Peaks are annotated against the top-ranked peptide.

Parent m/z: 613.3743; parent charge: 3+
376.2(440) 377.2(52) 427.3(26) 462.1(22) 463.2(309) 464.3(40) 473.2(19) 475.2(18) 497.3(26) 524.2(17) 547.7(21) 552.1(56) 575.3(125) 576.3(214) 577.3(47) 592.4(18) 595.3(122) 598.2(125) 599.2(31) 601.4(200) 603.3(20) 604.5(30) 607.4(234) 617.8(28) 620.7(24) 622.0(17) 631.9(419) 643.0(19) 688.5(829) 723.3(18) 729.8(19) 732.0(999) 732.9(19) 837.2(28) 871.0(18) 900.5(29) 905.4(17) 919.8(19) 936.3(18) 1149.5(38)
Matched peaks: y1 +K(tmt) (376.2), y2 +S (463.2), y3 +L (576.3), y9++ (620.7), b3 +(tmt)-GPL (497.3), b4 +T (598.2), b9 (1149.5), b9++ (575.3), b10++ +I (631.9), b11++ +L (688.5), b12++ +S (732.0), p-H2O+++ (607.4), y1 iso1 (377.2), y2 iso1 (464.3), y3 iso1 (577.3), b4 iso1 (599.2)
Best candidate: (tmt)-GPLTPPLDEILSK(tmt)
Probability: 99%
Intensity explained: 83%
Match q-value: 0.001
From protein: EMILIN-3 (EMILIN3, Q9NT22)
Location: 242-254
Species: Homo sapiens
Measured neutral mass: 1837.101 Da

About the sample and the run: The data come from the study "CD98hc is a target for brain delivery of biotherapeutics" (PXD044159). Origin (species): Homo sapiens. Protease for the digest: trypsin. Fragmentation: CID; instrument: Orbitrap Fusion. Fragment masses are of low resolution, good to about 0.5 m/z.